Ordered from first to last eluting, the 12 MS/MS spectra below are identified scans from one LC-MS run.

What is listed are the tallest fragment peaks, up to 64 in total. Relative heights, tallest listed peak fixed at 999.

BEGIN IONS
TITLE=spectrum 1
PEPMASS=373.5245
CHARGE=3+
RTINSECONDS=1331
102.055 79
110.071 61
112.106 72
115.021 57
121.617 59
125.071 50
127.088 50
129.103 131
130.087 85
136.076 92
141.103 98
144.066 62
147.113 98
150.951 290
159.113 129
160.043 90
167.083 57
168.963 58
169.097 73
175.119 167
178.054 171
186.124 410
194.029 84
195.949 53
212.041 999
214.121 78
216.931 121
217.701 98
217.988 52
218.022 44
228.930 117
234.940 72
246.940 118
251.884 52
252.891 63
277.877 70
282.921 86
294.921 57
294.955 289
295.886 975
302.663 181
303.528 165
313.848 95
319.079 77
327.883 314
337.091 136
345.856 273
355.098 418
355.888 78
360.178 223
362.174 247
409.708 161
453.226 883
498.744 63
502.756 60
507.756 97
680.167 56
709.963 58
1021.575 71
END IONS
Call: NVSVDESGRR
Posterior probability: 99%
Modifications: none | Cleavages seen: 6 of 9 | Protein match: Flotillin family protein (KB449_15910, A0ABT6TI35) | Neutral mass: 1117.552 Da
Fragment ions: 175.119 (y1 +R), 302.663 (y5++), 360.178 (y6++ +D), 409.708 (y7++ +V), 453.226 (y8++ +S), 502.756 (y9++ +V), 214.121 (b2 +NV), 186.124 (a2), 102.055 (E immonium)

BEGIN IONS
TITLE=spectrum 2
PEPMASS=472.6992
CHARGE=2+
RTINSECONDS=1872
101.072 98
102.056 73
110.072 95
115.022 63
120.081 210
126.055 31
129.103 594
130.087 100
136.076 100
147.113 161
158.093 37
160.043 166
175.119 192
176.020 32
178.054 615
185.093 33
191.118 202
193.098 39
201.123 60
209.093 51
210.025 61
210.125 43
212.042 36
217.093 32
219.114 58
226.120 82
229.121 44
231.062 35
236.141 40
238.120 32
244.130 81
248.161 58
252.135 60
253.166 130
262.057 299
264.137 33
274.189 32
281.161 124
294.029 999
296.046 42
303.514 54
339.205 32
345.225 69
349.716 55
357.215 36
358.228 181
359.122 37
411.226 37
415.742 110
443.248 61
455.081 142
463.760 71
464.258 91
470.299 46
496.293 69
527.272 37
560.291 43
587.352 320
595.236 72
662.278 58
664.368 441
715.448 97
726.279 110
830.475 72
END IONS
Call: AFMDGM(+15.99)EK
Posterior probability: 85%
Modifications: oxidation on M6 | Cleavages seen: 3 of 7 | Protein match: Thioredoxin family protein (KB449_21570, A0ABT6TLE8) | Neutral mass: 943.384 Da
Fragment ions: 147.113 (y1 +K), 595.236 (y5), 726.279 (y6 +M), 219.114 (b2 +AF), 129.103 (y1-H2O), 130.087 (y1-NH3), 662.278 (y6-CH4SO), 191.118 (a2), 102.056 (E immonium), 120.081 (F immonium)

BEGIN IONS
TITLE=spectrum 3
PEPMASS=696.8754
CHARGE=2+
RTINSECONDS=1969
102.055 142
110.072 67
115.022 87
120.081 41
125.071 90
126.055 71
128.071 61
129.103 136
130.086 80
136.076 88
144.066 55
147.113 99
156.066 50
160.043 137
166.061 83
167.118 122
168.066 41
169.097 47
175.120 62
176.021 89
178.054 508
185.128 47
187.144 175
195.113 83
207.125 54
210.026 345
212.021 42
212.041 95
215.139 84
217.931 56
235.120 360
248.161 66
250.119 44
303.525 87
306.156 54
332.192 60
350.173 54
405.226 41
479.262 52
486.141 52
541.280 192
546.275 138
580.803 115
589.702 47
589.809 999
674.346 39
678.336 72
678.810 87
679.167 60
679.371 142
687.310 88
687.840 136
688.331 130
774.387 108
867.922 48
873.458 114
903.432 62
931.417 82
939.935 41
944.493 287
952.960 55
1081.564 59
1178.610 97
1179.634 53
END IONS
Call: TIPHAVTGHFGAGK
Posterior probability: 99%
Modifications: none | Cleavages seen: 8 of 13 | Protein match: Small ribosomal subunit protein uS5 (rpsE, A0ABT6TC60) | Neutral mass: 1391.736 Da
Fragment ions: 147.113 (y1 +K), 332.192 (y4 +GAG), 479.262 (y5 +F), 774.387 (y8 +TGH), 873.458 (y9 +V), 944.493 (y10 +A), 1081.564 (y11 +H), 541.280 (y11++), 1178.610 (y12 +P), 589.809 (y12++), 215.139 (b2 +TI), 129.103 (y1-H2O), 130.086 (y1-NH3), 580.803 (y12-H2O++), 187.144 (a2), 306.156 (PHA internal), 405.226 (PHAV internal), 110.072 (H immonium), 120.081 (F immonium)

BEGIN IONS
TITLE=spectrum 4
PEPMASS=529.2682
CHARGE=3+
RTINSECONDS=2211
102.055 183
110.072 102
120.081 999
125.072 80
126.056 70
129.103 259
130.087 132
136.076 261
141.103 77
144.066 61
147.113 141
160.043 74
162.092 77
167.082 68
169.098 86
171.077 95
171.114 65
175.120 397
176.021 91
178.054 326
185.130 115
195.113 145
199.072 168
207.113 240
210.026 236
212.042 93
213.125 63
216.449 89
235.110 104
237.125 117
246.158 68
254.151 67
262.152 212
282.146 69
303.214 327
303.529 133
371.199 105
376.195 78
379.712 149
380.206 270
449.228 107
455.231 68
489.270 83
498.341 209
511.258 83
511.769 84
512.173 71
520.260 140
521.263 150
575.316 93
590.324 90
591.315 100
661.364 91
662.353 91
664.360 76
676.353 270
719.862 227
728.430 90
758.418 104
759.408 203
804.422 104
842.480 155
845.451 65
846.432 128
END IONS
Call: FSSDVFVEKEDKR
Posterior probability: 99%
Modifications: none | Cleavages seen: 7 of 12 | Protein match: Phosphocarrier protein HPr (KB449_27940, A0ABT6TPN5) | Neutral mass: 1584.783 Da
Fragment ions: 175.120 (y1 +R), 303.214 (y2 +K), 804.422 (y6), 575.316 (y9++ +VFV), 676.353 (y11++ +SD), 719.862 (y12++ +S), 235.110 (b2 +FS), 520.260 (b9++), 511.258 (b9-H2O++), 207.113 (a2), 102.055 (E immonium), 120.081 (F immonium)

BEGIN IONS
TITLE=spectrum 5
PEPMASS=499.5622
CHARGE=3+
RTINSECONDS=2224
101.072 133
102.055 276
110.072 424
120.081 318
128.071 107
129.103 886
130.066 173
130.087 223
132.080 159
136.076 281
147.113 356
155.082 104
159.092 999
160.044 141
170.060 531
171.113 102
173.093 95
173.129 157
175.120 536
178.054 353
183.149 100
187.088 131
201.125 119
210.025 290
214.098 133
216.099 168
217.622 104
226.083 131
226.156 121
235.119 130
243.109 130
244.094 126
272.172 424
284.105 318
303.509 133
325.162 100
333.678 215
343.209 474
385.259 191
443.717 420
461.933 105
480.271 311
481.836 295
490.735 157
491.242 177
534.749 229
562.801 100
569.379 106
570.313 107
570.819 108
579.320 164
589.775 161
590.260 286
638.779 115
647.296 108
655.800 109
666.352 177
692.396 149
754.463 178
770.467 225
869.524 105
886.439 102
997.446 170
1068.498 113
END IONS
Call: WNQASEDWHAPR
Posterior probability: 99%
Modifications: none | Cleavages seen: 8 of 11 | Neutral mass: 1495.665 Da
Fragment ions: 175.120 (y1 +R), 272.172 (y2 +P), 343.209 (y3 +A), 480.271 (y4 +H), 666.352 (y5 +W), 333.678 (y5++), 997.446 (y8 +SED), 1068.498 (y9 +A), 534.749 (y9++), 655.800 (y11++ +NQ), 325.162 (y5-NH3++), 589.775 (y10-H2O++), 590.260 (y10-NH3++), 647.296 (y11-NH3++), 284.105 (b2-NH3), 101.072 (Q immonium), 102.055 (E immonium), 110.072 (H immonium), 159.092 (W immonium)

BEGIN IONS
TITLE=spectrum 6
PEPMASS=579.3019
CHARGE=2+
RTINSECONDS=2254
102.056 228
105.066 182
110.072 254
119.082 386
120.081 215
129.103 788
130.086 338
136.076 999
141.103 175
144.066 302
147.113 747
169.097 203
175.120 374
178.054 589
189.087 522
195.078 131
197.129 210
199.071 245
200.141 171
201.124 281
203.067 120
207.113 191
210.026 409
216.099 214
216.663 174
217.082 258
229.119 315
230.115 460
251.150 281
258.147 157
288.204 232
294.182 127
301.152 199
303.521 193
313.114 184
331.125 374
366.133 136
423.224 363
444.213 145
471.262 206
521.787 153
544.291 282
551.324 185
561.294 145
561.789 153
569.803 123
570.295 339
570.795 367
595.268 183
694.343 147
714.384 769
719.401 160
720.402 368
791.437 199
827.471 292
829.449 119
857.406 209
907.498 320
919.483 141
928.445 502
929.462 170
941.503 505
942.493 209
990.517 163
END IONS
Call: DTNIYKFEK
Posterior probability: 90%
Modifications: none | Cleavages seen: 7 of 8 | Neutral mass: 1156.589 Da
Fragment ions: 147.113 (y1 +K), 423.224 (y3 +FE), 551.324 (y4 +K), 714.384 (y5 +Y), 827.471 (y6 +I), 941.503 (y7 +N), 471.262 (y7++), 521.787 (y8++ +T), 217.082 (b2 +DT), 331.125 (b3 +N), 444.213 (b4 +I), 129.103 (y1-H2O), 130.086 (y1-NH3), 258.147 (y2-H2O), 199.071 (b2-H2O), 313.114 (b3-H2O), 189.087 (a2), 570.295 (prec-H2O++), 102.056 (E immonium), 120.081 (F immonium), 136.076 (Y immonium), 570.795 (prec-H2O++ iso1)

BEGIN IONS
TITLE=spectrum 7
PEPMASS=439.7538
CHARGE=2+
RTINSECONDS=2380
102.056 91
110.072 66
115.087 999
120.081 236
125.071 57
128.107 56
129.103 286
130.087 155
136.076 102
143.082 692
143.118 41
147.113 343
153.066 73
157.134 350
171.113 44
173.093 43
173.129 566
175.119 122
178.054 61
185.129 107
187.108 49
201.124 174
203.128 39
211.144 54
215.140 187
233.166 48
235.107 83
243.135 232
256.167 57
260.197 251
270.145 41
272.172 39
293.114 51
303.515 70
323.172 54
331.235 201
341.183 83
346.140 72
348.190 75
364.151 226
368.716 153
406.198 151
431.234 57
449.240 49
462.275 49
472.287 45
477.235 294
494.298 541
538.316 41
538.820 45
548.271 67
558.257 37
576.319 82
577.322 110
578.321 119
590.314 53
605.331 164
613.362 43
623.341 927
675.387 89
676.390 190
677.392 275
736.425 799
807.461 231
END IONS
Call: AAIEYAIK
Posterior probability: 99%
Modifications: none | Cleavages seen: 7 of 7 | Protein match: Isocitrate dehydrogenase [NADP] (icd, A0ABT6TD27) | Neutral mass: 877.493 Da
Fragment ions: 147.113 (y1 +K), 260.197 (y2 +I), 331.235 (y3 +A), 494.298 (y4 +Y), 623.341 (y5 +E), 736.425 (y6 +I), 368.716 (y6++), 807.461 (y7 +A), 143.082 (b2 +AA), 256.167 (b3 +I), 548.271 (b5 +EY), 129.103 (y1-H2O), 130.087 (y1-NH3), 605.331 (y5-H2O), 125.071 (b2-H2O), 115.087 (a2), 157.134 (AI-CO internal), 185.129 (AI internal), 215.140 (IE-CO internal), 235.107 (YA internal), 243.135 (IE internal), 293.114 (EY internal), 346.140 (EYA-H2O internal), 348.190 (YAI internal), 364.151 (EYA internal), 406.198 (IEY internal), 477.235 (AIEY internal), 102.056 (E immonium), 136.076 (Y immonium)

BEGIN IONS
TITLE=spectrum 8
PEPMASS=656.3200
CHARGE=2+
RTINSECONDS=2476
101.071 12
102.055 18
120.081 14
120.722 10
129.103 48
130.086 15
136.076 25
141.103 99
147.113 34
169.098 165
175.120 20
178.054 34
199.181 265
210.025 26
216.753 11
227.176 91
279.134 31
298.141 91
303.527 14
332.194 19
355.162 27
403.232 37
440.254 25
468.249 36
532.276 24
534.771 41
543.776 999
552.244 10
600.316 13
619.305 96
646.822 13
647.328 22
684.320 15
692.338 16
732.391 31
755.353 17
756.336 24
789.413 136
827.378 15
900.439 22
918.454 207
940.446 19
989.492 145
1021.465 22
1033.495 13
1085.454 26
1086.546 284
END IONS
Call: LIEEAGFETM(+15.99)R
Posterior probability: 90%
Modifications: oxidation on M10 | Cleavages seen: 5 of 10 | Protein match: NAD(P)/FAD-dependent oxidoreductase (KB449_04890, A0ABT6TBR7) | Neutral mass: 1310.625 Da
Fragment ions: 175.120 (y1 +R), 552.244 (y4 +ETM(+15.99)), 756.336 (y6 +GF), 827.378 (y7 +A), 1085.454 (y9 +EE), 227.176 (b2 +LI), 692.338 (y6-CH4SO), 1021.465 (y9-CH4SO), 199.181 (a2), 102.055 (E immonium), 120.081 (F immonium)

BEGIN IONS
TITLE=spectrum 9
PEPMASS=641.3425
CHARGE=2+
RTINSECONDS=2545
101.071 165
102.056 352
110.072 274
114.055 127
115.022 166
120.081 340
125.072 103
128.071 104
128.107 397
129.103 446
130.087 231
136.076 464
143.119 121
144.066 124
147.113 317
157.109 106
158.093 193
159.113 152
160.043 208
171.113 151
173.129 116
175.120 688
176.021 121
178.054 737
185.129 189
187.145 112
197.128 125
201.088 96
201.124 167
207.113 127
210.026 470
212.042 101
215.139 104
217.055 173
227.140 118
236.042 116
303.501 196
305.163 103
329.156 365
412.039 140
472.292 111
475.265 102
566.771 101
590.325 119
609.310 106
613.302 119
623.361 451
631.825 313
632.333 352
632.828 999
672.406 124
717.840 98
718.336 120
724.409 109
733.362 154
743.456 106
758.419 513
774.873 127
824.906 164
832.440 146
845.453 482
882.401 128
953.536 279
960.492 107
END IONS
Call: RGDYQIVQFR
Posterior probability: 95%
Modifications: none | Cleavages seen: 5 of 9 | Protein match: Pitrilysin family protein (KB449_14315, A0ABT6TH45) | Neutral mass: 1280.670 Da
Fragment ions: 175.120 (y1 +R), 953.536 (y7), 329.156 (b3 +RGD), 733.362 (b6 +YQI), 832.440 (b7 +V), 960.492 (b8 +Q), 157.109 (y1-H2O), 158.093 (y1-NH3), 305.163 (y2-NH3), 632.333 (prec-H2O++), 632.828 (prec-NH3++), 101.071 (Q immonium), 120.081 (F immonium), 136.076 (Y immonium)

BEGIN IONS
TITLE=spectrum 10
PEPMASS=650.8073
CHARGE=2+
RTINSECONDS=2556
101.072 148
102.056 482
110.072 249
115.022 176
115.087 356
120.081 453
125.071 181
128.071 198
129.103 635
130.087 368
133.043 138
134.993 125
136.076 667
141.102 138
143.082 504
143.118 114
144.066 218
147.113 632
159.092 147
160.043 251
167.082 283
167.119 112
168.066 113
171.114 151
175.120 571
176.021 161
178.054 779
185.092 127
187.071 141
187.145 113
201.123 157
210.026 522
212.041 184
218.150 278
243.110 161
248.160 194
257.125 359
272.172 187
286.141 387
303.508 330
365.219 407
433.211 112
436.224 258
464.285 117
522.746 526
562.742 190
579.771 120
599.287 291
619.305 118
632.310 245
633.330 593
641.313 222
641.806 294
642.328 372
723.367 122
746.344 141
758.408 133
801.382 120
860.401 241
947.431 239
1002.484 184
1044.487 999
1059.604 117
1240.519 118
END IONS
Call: AANPSNFYGMTK
Posterior probability: 99%
Modifications: none | Cleavages seen: 8 of 11 | Neutral mass: 1299.600 Da
Fragment ions: 147.113 (y1 +K), 248.160 (y2 +T), 436.224 (y4 +GM), 599.287 (y5 +Y), 860.401 (y7 +NF), 947.431 (y8 +S), 1044.487 (y9 +P), 522.746 (y9++), 579.771 (y10++ +N), 143.082 (b2 +AA), 257.125 (b3 +N), 129.103 (y1-H2O), 130.087 (y1-NH3), 125.071 (b2-H2O), 115.087 (a2), 120.081 (F immonium), 136.076 (Y immonium)

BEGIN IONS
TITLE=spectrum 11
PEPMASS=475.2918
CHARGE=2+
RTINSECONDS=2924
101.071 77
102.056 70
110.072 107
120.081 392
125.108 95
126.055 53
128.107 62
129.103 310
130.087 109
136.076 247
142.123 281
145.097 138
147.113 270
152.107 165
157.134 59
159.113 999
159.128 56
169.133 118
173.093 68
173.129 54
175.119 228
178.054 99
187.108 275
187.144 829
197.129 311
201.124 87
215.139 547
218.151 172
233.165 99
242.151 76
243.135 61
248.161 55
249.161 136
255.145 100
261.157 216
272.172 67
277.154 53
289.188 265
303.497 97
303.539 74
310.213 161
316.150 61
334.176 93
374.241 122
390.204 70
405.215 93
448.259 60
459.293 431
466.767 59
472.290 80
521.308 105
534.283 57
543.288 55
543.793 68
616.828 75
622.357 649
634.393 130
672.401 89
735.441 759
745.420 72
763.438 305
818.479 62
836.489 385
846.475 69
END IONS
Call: LTLYGIAAK
Posterior probability: 99%
Modifications: none | Cleavages seen: 7 of 8 | Protein match: Anti-sigma B factor RsbW (rsbW, A0ABT6TL62) | Neutral mass: 948.569 Da
Fragment ions: 147.113 (y1 +K), 218.151 (y2 +A), 289.188 (y3 +A), 459.293 (y5 +GI), 622.357 (y6 +Y), 735.441 (y7 +L), 836.489 (y8 +T), 215.139 (b2 +LT), 129.103 (y1-H2O), 130.087 (y1-NH3), 201.124 (y2-NH3), 818.479 (y8-H2O), 197.129 (b2-H2O), 310.213 (b3-H2O), 187.144 (a2), 242.151 (GIA internal), 249.161 (LY-CO internal), 277.154 (LY internal), 334.176 (LYG internal), 405.215 (YGIA internal), 136.076 (Y immonium)

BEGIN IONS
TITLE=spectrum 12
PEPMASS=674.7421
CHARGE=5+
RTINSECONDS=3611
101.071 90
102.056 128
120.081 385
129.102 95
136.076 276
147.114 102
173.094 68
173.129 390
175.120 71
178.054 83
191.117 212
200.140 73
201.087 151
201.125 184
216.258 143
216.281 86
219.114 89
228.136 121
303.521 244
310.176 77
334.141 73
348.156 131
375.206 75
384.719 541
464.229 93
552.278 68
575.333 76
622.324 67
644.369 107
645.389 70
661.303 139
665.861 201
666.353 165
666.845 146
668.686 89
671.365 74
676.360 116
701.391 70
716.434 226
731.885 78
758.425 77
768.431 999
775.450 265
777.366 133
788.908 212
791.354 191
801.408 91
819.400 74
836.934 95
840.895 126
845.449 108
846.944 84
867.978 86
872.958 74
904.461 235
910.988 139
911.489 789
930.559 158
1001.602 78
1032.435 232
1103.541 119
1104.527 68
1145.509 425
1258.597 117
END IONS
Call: AM(+15.99)M(+15.99)VLNYLHTDPYVINLFVNGIEDKHYK
Posterior probability: 90%
Modifications: oxidation on M2 and oxidation on M3 | Cleavages seen: 11 of 27 | Protein match: ABC transporter substrate-binding protein (KB449_19570, A0ABT6TMN1) | Neutral mass: 3368.674 Da
Fragment ions: 147.114 (y1 +K), 310.176 (y2 +Y), 575.333 (y4 +KH), 819.400 (y6 +ED), 1103.541 (y9 +NGI), 552.278 (y9++), 731.885 (y12++ +LFV), 788.908 (y13++ +N), 845.449 (y14++ +I), 801.408 (y20+++), 661.303 (b11++), 791.354 (b13++ +PY), 840.895 (b14++ +V), 129.102 (y1-H2O), 666.353 (y11-H2O++), 666.845 (y11-NH3++), 836.934 (y14-NH3++), 904.461 (b8-CH4SO), 375.206 (NLF internal), 102.056 (E immonium), 120.081 (F immonium), 136.076 (Y immonium)

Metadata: The sample material stems from Cohnella sp. Recorded for this sample: strain: 56 VKM B-36720; genome: JAZDQE000000000; material: culture supernatant (secretome); extract: in-gel tryptic digest. Enzyme used for proteolysis: trypsin. Acquisition: HCD on Q Exactive HF.